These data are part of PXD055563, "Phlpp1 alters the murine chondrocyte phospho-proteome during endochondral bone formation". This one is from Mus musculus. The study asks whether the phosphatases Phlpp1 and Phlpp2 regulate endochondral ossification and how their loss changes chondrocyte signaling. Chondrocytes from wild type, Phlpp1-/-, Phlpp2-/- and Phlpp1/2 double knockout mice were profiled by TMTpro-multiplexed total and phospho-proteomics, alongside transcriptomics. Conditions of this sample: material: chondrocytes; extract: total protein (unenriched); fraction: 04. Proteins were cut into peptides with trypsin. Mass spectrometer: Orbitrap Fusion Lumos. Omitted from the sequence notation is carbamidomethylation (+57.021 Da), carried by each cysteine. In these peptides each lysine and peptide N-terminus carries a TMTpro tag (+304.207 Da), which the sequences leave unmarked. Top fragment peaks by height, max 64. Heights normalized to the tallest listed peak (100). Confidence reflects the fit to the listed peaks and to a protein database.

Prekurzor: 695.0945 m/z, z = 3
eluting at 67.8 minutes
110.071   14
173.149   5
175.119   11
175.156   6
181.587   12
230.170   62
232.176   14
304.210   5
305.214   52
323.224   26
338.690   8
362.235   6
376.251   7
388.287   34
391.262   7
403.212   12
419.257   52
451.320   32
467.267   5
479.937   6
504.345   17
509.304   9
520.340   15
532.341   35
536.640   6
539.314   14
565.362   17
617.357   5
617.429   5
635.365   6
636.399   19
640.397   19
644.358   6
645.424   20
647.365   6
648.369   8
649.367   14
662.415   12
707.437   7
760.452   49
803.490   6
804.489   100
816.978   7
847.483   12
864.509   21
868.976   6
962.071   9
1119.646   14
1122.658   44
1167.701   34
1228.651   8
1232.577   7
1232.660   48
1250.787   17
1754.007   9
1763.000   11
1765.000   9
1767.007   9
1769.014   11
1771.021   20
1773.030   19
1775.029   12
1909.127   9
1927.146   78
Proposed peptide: NILDSKPAANK
Match confidence: almost certain, 99%
Elemental formula: C74[13C]21H162N18[15N]6O26
Theoretical neutral mass: 2082.2619 Da
Share of listed intensity explained: 40%
Bond coverage: 10 of 10
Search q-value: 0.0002
From protein: Coronin-1C (Coro1c, Q9WUM4)
Position in protein: 408-418
Species: Mus musculus
Residues the ladder does not order: none
Assignments: 451.320: y1 +K; 565.362: y2 +N; 636.399: y3 +A; 707.437: y4 +A; 804.489: y5 +P; 662.415: y7++ +SK; 419.257: b1 +N; 532.341: b2 +I; 645.424: b3 +L; 760.452: b4 +D; 847.483: b5 +S; 640.397: b6++ +K; 816.978: b10++; 391.262: a1; 504.345: a2; 617.429: a3; 617.357: internal DSK-H2O; 635.365: internal DSK; 305.214: tag ion